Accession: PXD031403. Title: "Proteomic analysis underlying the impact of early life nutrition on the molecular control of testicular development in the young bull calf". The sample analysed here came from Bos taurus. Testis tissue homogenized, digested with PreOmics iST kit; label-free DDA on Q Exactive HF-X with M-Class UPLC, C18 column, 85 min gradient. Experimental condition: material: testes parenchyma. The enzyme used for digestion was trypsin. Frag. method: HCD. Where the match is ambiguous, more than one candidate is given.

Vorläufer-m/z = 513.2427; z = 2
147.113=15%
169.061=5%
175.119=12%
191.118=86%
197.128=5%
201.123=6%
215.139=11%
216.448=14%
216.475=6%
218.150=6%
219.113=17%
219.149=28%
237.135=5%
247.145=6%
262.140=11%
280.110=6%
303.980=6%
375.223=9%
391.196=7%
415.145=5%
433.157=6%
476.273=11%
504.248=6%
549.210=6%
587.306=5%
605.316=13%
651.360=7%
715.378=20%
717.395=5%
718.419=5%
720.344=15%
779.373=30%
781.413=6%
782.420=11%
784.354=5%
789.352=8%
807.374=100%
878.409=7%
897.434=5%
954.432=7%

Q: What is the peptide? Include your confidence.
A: AFSDETLDK [confident, 99%]

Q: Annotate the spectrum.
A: 147.113: y1 | 191.118: a2 | 197.128: int. TL-H2O | 215.139: int. TL | 219.113: b2 | 262.140: y2 | 375.223: y3 | 433.157: int. SDET | 476.273: y4 | 587.306: y5-H2O | 605.316: y5 | 720.344: y6 | 789.352: y7-H2O | 807.374: y7 | 954.432: y8

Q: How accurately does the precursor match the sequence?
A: Calculated m/z: 513.2429; error: -0.4 ppm.

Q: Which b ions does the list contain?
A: b2.

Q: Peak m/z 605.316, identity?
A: m/z 605.316 is identified as y5, representing the last 5 residues (ETLDK), charge 1+.